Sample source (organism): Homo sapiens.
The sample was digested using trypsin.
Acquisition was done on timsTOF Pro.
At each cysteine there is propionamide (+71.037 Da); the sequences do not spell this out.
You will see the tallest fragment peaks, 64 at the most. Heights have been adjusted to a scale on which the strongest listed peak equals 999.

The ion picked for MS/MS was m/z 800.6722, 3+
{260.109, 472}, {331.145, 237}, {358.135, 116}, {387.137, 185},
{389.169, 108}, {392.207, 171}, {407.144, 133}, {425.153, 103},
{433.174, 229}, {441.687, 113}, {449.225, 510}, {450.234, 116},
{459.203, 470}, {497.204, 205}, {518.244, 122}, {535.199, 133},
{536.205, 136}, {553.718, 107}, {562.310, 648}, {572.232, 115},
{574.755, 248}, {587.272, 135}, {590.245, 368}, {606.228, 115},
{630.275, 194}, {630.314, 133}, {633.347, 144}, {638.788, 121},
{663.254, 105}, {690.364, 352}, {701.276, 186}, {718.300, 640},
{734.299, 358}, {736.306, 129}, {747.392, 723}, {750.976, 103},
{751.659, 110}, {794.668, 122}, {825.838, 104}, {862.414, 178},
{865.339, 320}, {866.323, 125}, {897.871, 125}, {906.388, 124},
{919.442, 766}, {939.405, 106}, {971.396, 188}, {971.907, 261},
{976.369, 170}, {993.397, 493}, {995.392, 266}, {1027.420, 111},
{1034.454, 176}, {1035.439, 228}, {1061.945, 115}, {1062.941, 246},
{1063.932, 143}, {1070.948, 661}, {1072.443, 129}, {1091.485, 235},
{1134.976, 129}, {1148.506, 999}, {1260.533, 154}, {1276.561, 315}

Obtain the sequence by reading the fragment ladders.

The precursor sits at m/z 800.6722 with charge 3+, so the neutral mass is 2398.995 Da.

y series (read from the C-terminus; start 19.018, water plus a proton):
y ion 392.207: +373.189 = residues not identified by this step
y ion 449.225: +57.018 = G
y ion 562.310: +113.085 = L/I
y ion 633.347: +71.037 = A
y ion 690.364: +57.017 = G
y ion 747.392: +57.028 = G
y ion 862.414: +115.022 = D
y ion 919.442: +57.028 = G
y ion 1034.454: +115.012 = D
y ion 1091.485: +57.031 = G
y ion 1148.506: +57.021 = G
y ion 1276.561: +128.055 = Q
Remaining mass between the last y ion and MH+: 1123.44 = residues not identified by this step

The b series is read from the N-terminus and starts from a proton (1.007):
b2 260.109: +259.102 = tentatively M + Q, order unknown
b3 331.145: +71.036 = A
b4 459.203: +128.058 = Q
b5 590.245: +131.042 = M
b6 718.300: +128.055 = Q
b7 865.339: +147.039 = M(+15.99)
b8 993.397: +128.058 = Q

Across the two ladders, b 993.397 to the complement of y 1276.561: 131.05 = M

That gives [259.102 Da]AQMQM[+15.9949]QMQGGDGDGGALG[373.189 Da]; these steps do not settle the rest. Leu and Ile weigh the same, so both are written L.

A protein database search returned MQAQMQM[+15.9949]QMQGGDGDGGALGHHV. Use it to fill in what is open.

MQ accounts for the 259.102 gap (calc. 259.099).
HHV accounts for the 373.189 gap (calc. 373.186).
The whole peptide comes to 2398.988 Da, against 2398.995 measured.

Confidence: 0.95
Assignments:
260.109  b2
331.145  b3
358.135  int. QGGD
392.207  y3
407.144  int. MQM[+15.9949]
449.225  y4
459.203  b4
535.199  int. QMQM[+15.9949]
562.310  y5
572.232  b5-H2O
574.755  y13++
590.245  b5
630.275  y14-NH3++
633.347  y6
638.788  y14++
690.364  y7
701.276  b6-NH3
718.300  b6
747.392  y8
794.668  precursor-H2O+++
862.414  y9
865.339  b7
919.442  y10
939.405  y19-CH4SO++
971.396  y19++
976.369  b8-NH3
993.397  b8
1034.454  y11
1035.439  y20++
1061.945  y21-H2O++
1070.948  y21++
1091.485  y12
1134.976  y22++
1148.506  y13
1276.561  y14